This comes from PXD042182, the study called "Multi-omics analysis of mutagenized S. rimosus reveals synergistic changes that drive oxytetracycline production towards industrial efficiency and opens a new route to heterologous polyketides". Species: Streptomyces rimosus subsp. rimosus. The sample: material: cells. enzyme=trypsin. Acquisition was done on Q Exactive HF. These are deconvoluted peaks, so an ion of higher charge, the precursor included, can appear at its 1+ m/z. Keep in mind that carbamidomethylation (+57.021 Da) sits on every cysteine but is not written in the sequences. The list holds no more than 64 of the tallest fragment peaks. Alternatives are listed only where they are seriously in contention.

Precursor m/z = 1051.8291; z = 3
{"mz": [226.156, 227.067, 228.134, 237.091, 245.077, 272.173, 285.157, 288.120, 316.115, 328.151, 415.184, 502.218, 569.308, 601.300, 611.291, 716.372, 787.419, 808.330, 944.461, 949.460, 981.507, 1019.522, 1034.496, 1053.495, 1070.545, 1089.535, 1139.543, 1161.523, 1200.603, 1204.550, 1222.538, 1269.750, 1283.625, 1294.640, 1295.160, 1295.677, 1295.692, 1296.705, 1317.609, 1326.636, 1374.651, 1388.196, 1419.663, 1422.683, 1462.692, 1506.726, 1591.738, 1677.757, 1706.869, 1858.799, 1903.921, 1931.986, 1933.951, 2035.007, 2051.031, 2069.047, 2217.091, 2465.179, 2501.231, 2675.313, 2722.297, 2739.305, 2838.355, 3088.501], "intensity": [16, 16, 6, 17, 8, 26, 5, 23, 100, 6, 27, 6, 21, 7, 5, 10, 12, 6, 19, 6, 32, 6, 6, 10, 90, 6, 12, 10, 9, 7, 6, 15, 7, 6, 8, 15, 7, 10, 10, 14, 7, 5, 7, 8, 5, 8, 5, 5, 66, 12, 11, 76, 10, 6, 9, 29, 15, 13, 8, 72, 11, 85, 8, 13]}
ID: (ac)-SDAVSSTM(ox)TFHPQPAGGEPKPWAFPAPER
Confidence: highly likely
Molecular formula: C141H205N37O44S | Monoisotopic mass: 3152.4662 Da | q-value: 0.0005 | Order not fixed by the main ion series: S1-D2, S6-F10, P12-Q13, P14-E18, P19-K20, P21-W22, P25-R29
Annotated peaks: 569.308 y5 | 285.157 y5^2 | 716.372 y6 | 787.419 y7 | 1070.545 y9 | 1295.692 y11 | 1706.869 y16 | 1931.986 y18 | 2069.047 y19 | 1326.636 y24^2 | 2739.305 y25 | 2838.355 y26 | 245.077 b2 | 316.115 b3 | 415.184 b4 | 502.218 b5 | 1858.799 b18 | 2051.031 y19-H2O | 2501.231 y23-CH4SO | 1294.640 y24-CH4SO^2 | 2675.313 y25-CH4SO | 2722.297 y25-NH3 | 227.067 b2-H2O | 288.120 a3 | 226.156 PK internal | 1296.705 y11 iso1